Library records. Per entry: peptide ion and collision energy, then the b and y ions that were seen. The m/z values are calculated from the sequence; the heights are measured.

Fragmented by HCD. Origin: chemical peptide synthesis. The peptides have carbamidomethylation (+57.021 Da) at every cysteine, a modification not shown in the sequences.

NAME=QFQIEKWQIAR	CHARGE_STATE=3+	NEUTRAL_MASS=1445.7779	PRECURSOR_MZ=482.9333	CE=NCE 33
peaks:
(673.38 999) = y5
(487.30 799) = y4
(359.24 490) = y3
(401.24 380) = y6²⁺
(522.30 290) = y8²⁺
(246.16 280) = y2
(801.47 260) = y6
(175.12 220) = y1
(465.76 210) = y7²⁺
(930.52 210) = y7
(276.13 180) = b2
(586.33 100) = y9²⁺
(659.87 70) = y10²⁺
(1043.60 50) = y8
(337.19 40) = y5²⁺
(404.19 40) = b3
END

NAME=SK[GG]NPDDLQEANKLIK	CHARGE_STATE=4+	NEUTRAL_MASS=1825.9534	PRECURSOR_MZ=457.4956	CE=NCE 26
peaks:
(461.92 999) = y12³⁺
(692.38 809) = y12²⁺
(586.34 769) = y10²⁺
(444.22 529) = b3
(643.85 330) = y11²⁺
(330.18 290) = b2
(472.28 270) = y8²⁺
(528.82 260) = y9²⁺
(147.11 180) = y1
(271.14 140) = b4²⁺
(815.50 140) = y7
(686.46 110) = y6
(749.40 100) = y13²⁺
(328.65 80) = b5²⁺
(260.20 70) = y2
(408.25 70) = y7²⁺
(615.42 60) = y5
(771.33 50) = b6
(343.73 40) = y6²⁺
(352.89 40) = y9³⁺
(943.56 40) = y8
(373.28 30) = y3
(386.17 30) = b6²⁺
(499.94 30) = y13³⁺
(541.27 30) = b4
(222.61 20) = b3²⁺
(501.38 20) = y4
(165.59 10) = b2²⁺
(656.30 10) = b5
END

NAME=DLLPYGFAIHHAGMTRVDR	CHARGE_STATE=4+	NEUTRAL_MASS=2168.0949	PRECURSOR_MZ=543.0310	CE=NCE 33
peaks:
(784.40 999) = y14²⁺
(229.12 839) = b2
(609.97 569) = y16³⁺
(865.93 529) = y15²⁺
(590.29 470) = y10²⁺
(682.35 410) = y12²⁺
(175.12 390) = y1
(577.62 370) = y15³⁺
(523.27 360) = y14³⁺
(521.76 270) = y9²⁺
(646.84 250) = y11²⁺
(755.89 180) = y13²⁺
(453.23 130) = y8²⁺
(393.86 110) = y10³⁺
(342.20 100) = b3
(504.26 100) = y13³⁺
(348.18 90) = y9³⁺
(455.24 90) = y12³⁺
(914.46 40) = y16²⁺
(389.21 30) = y3
(417.72 30) = y7²⁺
(834.43 30) = y7
(940.49 30) = b17²⁺
(290.15 20) = y2
(431.56 20) = y11³⁺
END

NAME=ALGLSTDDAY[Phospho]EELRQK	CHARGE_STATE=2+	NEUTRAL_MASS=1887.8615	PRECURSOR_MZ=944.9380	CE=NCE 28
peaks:
(852.88 999) = y14²⁺
(242.15 759) = b3
(767.82 679) = y12²⁺
(1534.64 579) = y12
(1346.56 340) = y10
(1447.61 340) = y11
(1116.51 320) = y8
(1231.54 300) = y9
(824.37 260) = y13²⁺
(1045.47 230) = y7
(185.13 190) = b2
(431.27 190) = y3
(724.31 190) = y11²⁺
(802.44 180) = y6
(673.40 170) = y5
(355.23 160) = b4
(544.36 140) = y4
(909.42 140) = y15²⁺
(442.27 90) = b5
(616.27 80) = y9²⁺
(773.37 80) = b8
(1704.75 80) = y14
(275.17 60) = y2
(673.78 60) = y10²⁺
(658.34 50) = b7
(1614.70 50) = b14
(871.89 40) = b15²⁺
(558.76 20) = y8²⁺
(1087.43 20) = b10
(1345.52 20) = b12
(1647.73 20) = y13
(147.11 10) = y1
(807.86 10) = b14²⁺
END

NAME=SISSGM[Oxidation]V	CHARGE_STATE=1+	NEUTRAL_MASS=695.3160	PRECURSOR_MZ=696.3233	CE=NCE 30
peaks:
(496.21 999) = y5
(265.12 390) = y2
(409.18 370) = y4
(322.14 360) = y3
(579.24 230) = b6
(432.21 180) = b5
(201.12 80) = b2
(609.29 50) = y6
(288.16 40) = b3
END

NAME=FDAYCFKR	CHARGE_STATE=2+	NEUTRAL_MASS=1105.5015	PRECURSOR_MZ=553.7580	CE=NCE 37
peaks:
(263.10 999) = b2
(610.31 929) = y4
(844.41 869) = y6
(773.38 669) = y5
(959.44 629) = y7
(175.12 549) = y1
(450.28 300) = y3
(387.19 240) = y5²⁺
(334.14 220) = b3
(422.71 130) = y6²⁺
(305.66 110) = y4²⁺
(303.21 100) = y2
(480.22 60) = y7²⁺
END

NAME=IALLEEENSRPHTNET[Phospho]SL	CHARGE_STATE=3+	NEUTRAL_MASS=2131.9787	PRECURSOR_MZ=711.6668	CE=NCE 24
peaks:
(974.94 999) = y16²⁺
(918.39 739) = y15²⁺
(185.13 679) = b2
(1010.45 490) = y17²⁺
(861.85 410) = y14²⁺
(298.21 390) = b3
(867.43 190) = b15²⁺
(219.13 120) = y2
(411.30 100) = b4
(132.10 90) = y1
(797.33 90) = y13²⁺
(1001.45 70) = b17²⁺
(540.34 30) = b5
END

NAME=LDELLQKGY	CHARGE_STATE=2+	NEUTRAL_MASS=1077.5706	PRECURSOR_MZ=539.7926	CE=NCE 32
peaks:
(358.16 999) = b3
(367.20 909) = y3
(229.12 889) = b2
(182.08 749) = y1
(608.34 609) = y5
(965.49 440) = y8
(495.26 410) = y4
(721.42 320) = y6
(471.24 300) = b4
(850.47 300) = y7
(239.10 130) = y2
(483.25 60) = y8²⁺
(304.67 50) = y5²⁺
END

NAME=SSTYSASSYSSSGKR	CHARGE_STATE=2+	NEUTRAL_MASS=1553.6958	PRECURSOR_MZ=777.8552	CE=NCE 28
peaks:
(958.46 999) = y9
(1116.53 999) = y11
(1029.50 619) = y10
(871.43 470) = y8
(690.82 420) = y13²⁺
(784.39 400) = y7
(640.30 370) = y12²⁺
(621.33 320) = y6
(1279.59 260) = y12
(558.77 250) = y11²⁺
(276.12 170) = b3
(534.30 150) = y5
(175.12 130) = y1
(734.34 130) = y14²⁺
(526.21 80) = b5
(360.24 70) = y3
(447.27 70) = y4
(175.07 60) = b2
(439.18 60) = b4
(479.73 60) = y9²⁺
(597.25 60) = b6
(1380.64 60) = y13
END